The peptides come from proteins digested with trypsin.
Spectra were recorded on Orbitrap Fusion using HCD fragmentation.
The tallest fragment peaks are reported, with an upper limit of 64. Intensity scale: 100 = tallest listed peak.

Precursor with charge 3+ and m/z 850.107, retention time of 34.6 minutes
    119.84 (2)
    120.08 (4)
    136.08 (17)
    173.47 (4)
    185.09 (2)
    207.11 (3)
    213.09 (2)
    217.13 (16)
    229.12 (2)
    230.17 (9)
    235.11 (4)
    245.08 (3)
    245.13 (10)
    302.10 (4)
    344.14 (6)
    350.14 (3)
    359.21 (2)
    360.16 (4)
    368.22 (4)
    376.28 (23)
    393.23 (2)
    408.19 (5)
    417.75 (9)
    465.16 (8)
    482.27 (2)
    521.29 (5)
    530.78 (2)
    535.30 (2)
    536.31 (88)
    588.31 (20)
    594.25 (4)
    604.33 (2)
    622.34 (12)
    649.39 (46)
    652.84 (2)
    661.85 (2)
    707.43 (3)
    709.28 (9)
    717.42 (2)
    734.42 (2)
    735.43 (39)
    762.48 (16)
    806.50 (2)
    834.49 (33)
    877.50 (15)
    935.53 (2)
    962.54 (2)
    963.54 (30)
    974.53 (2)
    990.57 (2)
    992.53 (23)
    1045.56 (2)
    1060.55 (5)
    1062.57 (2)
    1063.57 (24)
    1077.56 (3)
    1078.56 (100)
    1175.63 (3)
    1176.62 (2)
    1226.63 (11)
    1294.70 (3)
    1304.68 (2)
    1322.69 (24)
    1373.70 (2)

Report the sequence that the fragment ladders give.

A precursor at m/z 850.107 with charge 3+ means a neutral mass of 2547.299 Da.

The y-ion series, read from the C-terminus, with a start of 19.018 (water plus a proton):
y1 376.28: +357.26 = K(+229.16)
y2 536.31: +160.03 = C(+57.02)
y3 649.39: +113.08 = L/I
y4 762.48: +113.09 = L/I
y5 877.50: +115.02 = D
y6 992.53: +115.03 = a mass that would fit D
y7 1063.57: +71.04 = A
y8 1226.63: +163.06 = Y
y9 1373.70: +147.07 = F
Delta mass, final y ion to intact peptide (MH+): 1174.61 = a stretch that the mass alone does not identify

The b ions, taken from the N-terminus, build up from a proton (1.007):
b1 393.23: +392.22 = Y with the terminal +229.16
b2 521.29: +128.06 = Q
b3 622.34: +101.05 = T
b4 735.43: +113.09 = L/I
b5 834.49: +99.06 = V
b6 963.54: +129.05 = E
b7 1078.56: +115.02 = D
b8 1175.63: +97.07 = P
b9 1322.69: +147.06 = F

From these steps alone: [+229.1629]-YQTLVEDPFYA<115.03>DLLC[+57.0215]K[+229.1629]. L = Leu or Ile.

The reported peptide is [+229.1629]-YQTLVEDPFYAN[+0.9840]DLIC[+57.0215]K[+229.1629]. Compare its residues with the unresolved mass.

115.03 Da is N[+0.9840], whose residues add up to 115.027.
Calculated mass 2547.297 Da; observed 2547.299 Da.

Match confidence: 0.99
Labelled peaks: 1078.56 b(7), 536.31 y(2), 649.39 y(3), 735.43 b(4), 834.49 b(5), 963.54 b(6), 1322.69 b(9), 1063.57 y(7), 376.28 y(1), 992.53 y(6), 136.08 imm. Y, 217.13 internal PF-CO, 762.48 y(4), 877.50 y(5), 622.34 b(3), 1226.63 y(8), 245.13 internal PF, 709.28 internal PFYAN[+0.9840]D, 230.17 intact tag, 465.16 internal YAN[+0.9840]D, 344.14 internal VED, 1060.55 b(7)-H2O, 408.19 internal PFY, 521.29 b(2), 360.16 internal DPF, 302.10 internal AN[+0.9840]D, 235.11 internal YA, 120.08 imm. F, 350.14 internal YAN[+0.9840], 245.08 internal ED, 707.43 a(4), 207.11 internal YA-CO, 1175.63 b(8), 1045.56 y(7)-H2O, 393.23 b(1), 1304.68 b(9)-H2O, 717.42 b(4)-H2O, 1373.70 y(9), 604.33 b(3)-H2O, 213.09 internal DP, 974.53 y(6)-H2O, 185.09 internal DP-CO, 806.50 a(5), 229.12 internal VE